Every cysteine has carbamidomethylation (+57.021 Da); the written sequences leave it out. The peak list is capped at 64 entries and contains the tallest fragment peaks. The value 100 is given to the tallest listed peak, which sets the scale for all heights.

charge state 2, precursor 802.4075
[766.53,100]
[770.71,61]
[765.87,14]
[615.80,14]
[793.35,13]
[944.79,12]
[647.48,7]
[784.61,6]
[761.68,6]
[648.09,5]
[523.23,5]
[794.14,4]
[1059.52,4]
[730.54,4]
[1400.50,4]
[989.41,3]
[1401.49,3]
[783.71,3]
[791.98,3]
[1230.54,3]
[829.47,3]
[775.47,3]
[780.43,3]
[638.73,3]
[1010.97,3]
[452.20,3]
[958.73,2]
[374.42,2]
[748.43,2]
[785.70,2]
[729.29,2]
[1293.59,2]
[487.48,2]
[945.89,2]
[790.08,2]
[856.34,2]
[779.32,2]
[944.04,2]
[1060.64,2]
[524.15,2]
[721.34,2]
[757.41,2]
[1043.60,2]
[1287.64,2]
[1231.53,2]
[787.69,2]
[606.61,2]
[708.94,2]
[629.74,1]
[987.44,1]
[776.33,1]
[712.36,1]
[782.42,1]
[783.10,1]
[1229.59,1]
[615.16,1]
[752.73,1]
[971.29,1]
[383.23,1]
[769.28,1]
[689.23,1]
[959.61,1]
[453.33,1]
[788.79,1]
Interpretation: YFSM(+15.99)TEVDKLGIGK, probability 0.99
Modified residues: oxidation on M4
Share of listed intensity explained: 21%
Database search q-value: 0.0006
From protein: Arginase-1 (Arg1, Q61176)
Protein positions: 197-210
Neutral mass: 1602.800 Da
Fragment ions:
374.42 y4
487.48 y5
615.80 b10++
647.48 y12++
730.54 y7
775.47 b6
776.33 b6 isotope
793.35 precursor-H2O++
829.47 y8
958.73 y9
959.61 y9 isotope
989.41 b8
1059.52 y10
1060.64 y10 isotope
1230.54 b10
1231.53 b10 isotope
1293.59 y12
1400.50 b12
1401.49 b12 isotope

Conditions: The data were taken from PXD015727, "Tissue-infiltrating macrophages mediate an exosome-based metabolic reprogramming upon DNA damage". Sample organism: Mus musculus. The sample: run type: fraction series; material: bone marrow-derived macrophage conditioned medium; medium: serum-free medium; time: 24 hours culture; extract: SDS-PAGE gel slices, in-gel trypsin digest. Protein digestion was performed with trypsin. Run on LTQ Orbitrap. Expect fragment mass errors of up to 0.5 m/z.